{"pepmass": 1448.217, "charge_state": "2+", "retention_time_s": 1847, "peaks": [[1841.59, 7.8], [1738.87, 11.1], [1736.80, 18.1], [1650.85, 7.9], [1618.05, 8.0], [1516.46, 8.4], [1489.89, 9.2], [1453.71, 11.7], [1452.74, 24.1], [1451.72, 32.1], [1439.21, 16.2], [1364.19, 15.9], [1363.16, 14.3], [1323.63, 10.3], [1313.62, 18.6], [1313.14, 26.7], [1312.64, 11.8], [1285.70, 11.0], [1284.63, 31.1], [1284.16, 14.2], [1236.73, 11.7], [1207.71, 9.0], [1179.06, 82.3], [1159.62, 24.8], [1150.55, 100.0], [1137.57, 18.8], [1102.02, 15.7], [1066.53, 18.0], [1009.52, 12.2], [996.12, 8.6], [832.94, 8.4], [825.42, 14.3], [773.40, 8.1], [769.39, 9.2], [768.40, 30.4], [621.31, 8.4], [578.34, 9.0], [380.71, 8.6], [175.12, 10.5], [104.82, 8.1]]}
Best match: GLTGPIGPP[Oxidation]GPAGAP[Oxidation]GDKGEAGPSGPP[Oxidation]GPTGAR [30%]
Observed mass: 2894.419 Da
Peak labels:
mz,ion
1150.55,y26^2
1179.06,y27^2
1451.72,y16
768.40,y8
1313.14,y30^2 M+1
1159.62,b14
1137.57,y13
1736.80,y19
1066.53,y12
1439.21,precursor-H2O^2
1102.02,y25^2
1363.16,y31^2
825.42,y9
1009.52,y11
1312.64,y30^2
175.12,y1
1323.63,y15
578.34,b7-H2O

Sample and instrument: Derived from Mus musculus. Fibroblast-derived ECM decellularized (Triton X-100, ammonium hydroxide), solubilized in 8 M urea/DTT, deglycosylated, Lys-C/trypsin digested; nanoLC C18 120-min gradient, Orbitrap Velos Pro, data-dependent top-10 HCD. Sample details: material: extracellular matrix deposited by neonatal dermal fibroblasts; genotype: wild type; extract: decellularized matrix, urea solubilized, deglycosylated, Lys-C/trypsin digest. Digested with trypsin. Analysis was carried out on LTQ Orbitrap Velos.